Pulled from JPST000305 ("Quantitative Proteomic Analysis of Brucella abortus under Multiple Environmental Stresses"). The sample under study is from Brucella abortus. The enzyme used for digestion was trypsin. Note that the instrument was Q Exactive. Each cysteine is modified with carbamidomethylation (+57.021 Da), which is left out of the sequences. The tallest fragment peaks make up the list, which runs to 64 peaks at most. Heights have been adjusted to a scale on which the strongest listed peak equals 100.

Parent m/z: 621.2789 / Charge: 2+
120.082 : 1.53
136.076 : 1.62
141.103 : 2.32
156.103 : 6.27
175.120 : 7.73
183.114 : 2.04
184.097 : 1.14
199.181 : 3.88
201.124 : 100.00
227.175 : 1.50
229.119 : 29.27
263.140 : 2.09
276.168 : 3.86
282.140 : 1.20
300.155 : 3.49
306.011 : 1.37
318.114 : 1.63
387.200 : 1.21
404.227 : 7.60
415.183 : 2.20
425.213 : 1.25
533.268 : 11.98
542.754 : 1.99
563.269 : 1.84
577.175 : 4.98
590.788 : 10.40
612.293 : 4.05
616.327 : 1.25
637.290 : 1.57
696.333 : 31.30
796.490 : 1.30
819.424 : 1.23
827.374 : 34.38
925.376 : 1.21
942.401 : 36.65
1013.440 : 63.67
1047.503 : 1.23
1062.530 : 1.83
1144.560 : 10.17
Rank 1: DIADMYEQTR
Estimated probability: 99%
Could also be: none
Mods: none
Elemental formula: C51H80N14O20S
Theoretical neutral mass: 1240.5394 Da
Error: +3.1 ppm
Bond coverage: 8 of 9
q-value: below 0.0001
Protein: Glutamyl-tRNA(Gln) amidotransferase subunit A (gatA, Q577Z3)
Observed mass: 1240.543 Da
Stretches of unproven order: D1-I2
Marked peaks: a2 at 201.12 | y8 at 1013.44 | y7 at 942.40 | y6 at 827.37 | y5 at 696.33 | b2 at 229.12 | y4 at 533.27 | y1 at 175.12 | y3 at 404.23 | y2 at 276.17 | b3 at 300.16 | b4 at 415.18 | int ADM at 318.11 | imm Y at 136.08 | y7-NH3 at 925.38 | y3-NH3 at 387.20